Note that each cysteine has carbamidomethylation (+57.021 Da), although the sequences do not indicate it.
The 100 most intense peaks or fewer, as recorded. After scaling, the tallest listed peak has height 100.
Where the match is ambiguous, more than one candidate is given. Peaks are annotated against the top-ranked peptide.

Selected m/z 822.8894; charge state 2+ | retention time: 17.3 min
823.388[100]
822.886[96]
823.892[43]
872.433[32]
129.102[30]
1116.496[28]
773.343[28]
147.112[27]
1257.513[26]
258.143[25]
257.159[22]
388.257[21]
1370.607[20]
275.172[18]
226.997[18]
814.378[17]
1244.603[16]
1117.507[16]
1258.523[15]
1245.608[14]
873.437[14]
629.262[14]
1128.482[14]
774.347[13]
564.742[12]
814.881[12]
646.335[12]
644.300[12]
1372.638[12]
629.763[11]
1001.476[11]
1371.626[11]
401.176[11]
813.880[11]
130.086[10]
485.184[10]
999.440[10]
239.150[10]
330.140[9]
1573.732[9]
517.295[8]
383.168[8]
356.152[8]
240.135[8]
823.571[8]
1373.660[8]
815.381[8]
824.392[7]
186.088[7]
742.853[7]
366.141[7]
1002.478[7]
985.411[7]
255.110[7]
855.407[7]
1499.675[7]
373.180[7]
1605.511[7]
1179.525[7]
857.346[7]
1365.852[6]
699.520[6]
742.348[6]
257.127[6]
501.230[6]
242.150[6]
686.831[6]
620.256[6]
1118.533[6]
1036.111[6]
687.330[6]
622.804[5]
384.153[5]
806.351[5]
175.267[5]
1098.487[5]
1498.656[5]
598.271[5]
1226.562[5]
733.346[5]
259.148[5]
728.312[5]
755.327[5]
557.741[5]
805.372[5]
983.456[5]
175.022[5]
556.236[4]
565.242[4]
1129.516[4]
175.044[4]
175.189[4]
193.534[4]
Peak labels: 823.388 is prec^2+ iso1, 822.886 is prec^2+, 823.892 is prec^2+ iso2, 872.433 is y7, 129.102 is y1-H2O, 1116.496 is y9, 773.343 is b8, 147.112 is y1, 1257.513 is b12, 258.143 is y2-NH3, 257.159 is y2-H2O, 388.257 is y3, 1370.607 is b13, 275.172 is y2, 814.378 is prec-NH3^2+, 1244.603 is y10, 1117.507 is y9 iso1, 1258.523 is b12 iso1, 1245.608 is y10 iso1, 873.437 is y7 iso1, 629.262 is b12^2+, 1128.482 is b11, 774.347 is b8 iso1, 564.742 is b11^2+, 814.881 is prec-NH3^2+ iso1, 646.335 is y5, 644.300 is b7, 1372.638 is y12, 629.763 is b12^2+ iso1, 1001.476 is y8, 401.176 is b5, 813.880 is prec-H2O^2+, 130.086 is y1-NH3, 485.184 is int EPEE, 999.440 is b10, 330.140 is b4, 517.295 is y4, 383.168 is b5-H2O, 815.381 is prec-NH3^2+ iso2, 824.392 is prec^2+ iso3, 186.088 is int QG, 742.853 is y13-NH3^2+ iso1, 1002.478 is y8 iso1, 255.110 is b3-H2O, 855.407 is y7-NH3, 373.180 is a5, 742.348 is y13-NH3^2+, 242.150 is int LQ, 686.831 is y12^2+, 620.256 is b12-H2O^2+, 687.330 is y12^2+ iso1, 622.804 is y10^2+, 384.153 is b5-NH3, 1098.487 is y9-H2O, 1498.656 is b14, 598.271 is int PEEEL, 259.148 is y2-NH3 iso1, 755.327 is b8-H2O, 983.456 is y8-H2O, 556.236 is b11-NH3^2+, 565.242 is b11^2+ iso1
Suggested sequence: GSQGAKDEPEEELQK
Certainty: 99%
Modifications: none | Mass error: +0.2 ppm | Share of listed intensity explained: 82% | Cleavages seen: 11 of 14 | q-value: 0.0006 | Protein: Treacle protein (TCOF1, Q13428) | Residues: 1409-1423 | Observed mass: 1643.764 Da | Order taken from the database: G1-Q3, P9-E10

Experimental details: The sample was sourced from Homo sapiens. The proteins underwent trypsin digestion. For these measurements the instrument was Orbitrap Exploris 480 and fragmentation was done by HCD.